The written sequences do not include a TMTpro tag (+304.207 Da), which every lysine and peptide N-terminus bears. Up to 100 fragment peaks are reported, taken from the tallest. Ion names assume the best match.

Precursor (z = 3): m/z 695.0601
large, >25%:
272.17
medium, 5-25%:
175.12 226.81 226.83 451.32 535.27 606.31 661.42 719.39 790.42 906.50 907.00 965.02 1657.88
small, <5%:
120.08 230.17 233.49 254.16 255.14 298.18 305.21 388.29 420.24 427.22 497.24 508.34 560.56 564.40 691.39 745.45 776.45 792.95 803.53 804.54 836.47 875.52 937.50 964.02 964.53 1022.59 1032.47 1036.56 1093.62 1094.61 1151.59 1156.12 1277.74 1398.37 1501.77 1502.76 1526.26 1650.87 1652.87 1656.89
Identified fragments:
175.12	y1
272.17	y2
420.24	b1
535.27	b2
606.31	b3
719.39	b4
790.42	b5
937.50	b6
1036.56	b7
1151.59	b8
906.50	b11++
254.16	y2-H2O
255.14	y2-NH3
691.39	a4
661.42	DKI internal
776.45	DKID internal
120.08	F immonium
305.21	cleaved tag
907.00	b11++ iso1
Assignment: DDALAFVDKIDPR
Assignment confidence: 0.99
Mods: only the fixed ones; Error: -1.0 ppm; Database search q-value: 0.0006; Stretches of unproven order: K9-D11

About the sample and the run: Enzyme used for proteolysis: trypsin. The spectra were recorded on Orbitrap Fusion Lumos.